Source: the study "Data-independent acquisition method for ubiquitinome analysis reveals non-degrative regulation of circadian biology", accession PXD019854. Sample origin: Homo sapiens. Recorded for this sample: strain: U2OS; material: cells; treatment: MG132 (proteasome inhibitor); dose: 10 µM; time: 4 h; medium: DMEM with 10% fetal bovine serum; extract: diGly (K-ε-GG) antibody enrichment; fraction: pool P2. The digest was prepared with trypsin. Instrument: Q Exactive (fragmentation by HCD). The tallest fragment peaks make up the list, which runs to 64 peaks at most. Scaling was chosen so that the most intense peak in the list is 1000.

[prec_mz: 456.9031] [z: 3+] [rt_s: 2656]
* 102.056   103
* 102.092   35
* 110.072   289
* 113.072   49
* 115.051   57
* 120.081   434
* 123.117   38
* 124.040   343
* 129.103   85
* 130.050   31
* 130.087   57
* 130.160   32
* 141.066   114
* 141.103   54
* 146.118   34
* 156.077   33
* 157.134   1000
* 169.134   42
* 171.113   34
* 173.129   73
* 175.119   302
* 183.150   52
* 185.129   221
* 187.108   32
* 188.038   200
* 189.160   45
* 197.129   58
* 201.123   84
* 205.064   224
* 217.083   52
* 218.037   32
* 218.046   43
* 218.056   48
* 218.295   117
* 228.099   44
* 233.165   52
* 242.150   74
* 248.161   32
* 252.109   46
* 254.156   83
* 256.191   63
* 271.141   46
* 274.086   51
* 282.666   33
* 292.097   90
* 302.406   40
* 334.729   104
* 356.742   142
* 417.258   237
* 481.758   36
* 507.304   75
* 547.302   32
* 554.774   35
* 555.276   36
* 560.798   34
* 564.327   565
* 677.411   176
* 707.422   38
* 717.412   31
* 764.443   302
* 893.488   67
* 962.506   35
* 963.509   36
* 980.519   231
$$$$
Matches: {"ALGM[+15.9949]SESLFK[+114.0429]R": "99%"}
Mods: oxidation on M4 and a diglycine remnant of ubiquitin on K10 | Chemical formula: C58H97N17O19S | Monoisotopic mass: 1367.6867 Da | Error: +0.5 ppm | Backbone bonds with an ion: 9 of 10 | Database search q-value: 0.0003 | Taxon: Homo sapiens | Neutral mass: 1367.687 Da | Order taken from the database: A1-L2
Fragment annotation:
- y(1), 175.12
- y(2), 417.26
- y(3), 564.33
- y(3)++, 282.67
- y(4), 677.41
- y(5), 764.44
- y(6), 893.49
- y(7), 980.52
- b(2), 185.13
- b(3), 242.15
- y(3)-NH3, 547.30
- y(7)-H2O, 962.51
- y(7)-H2O++, 481.76
- y(8)-H2O++, 555.28
- a(2), 157.13
- internal LG, 171.11
- internal SL-CO, 173.13
- internal SL, 201.12
- internal GM[+15.9949], 205.06
- internal SE, 217.08
- internal GM[+15.9949]S-H2O, 274.09
- internal GM[+15.9949]S, 292.10
- imm(E), 102.06
- imm(F), 120.08
- y(7)-H2O isotope, 963.51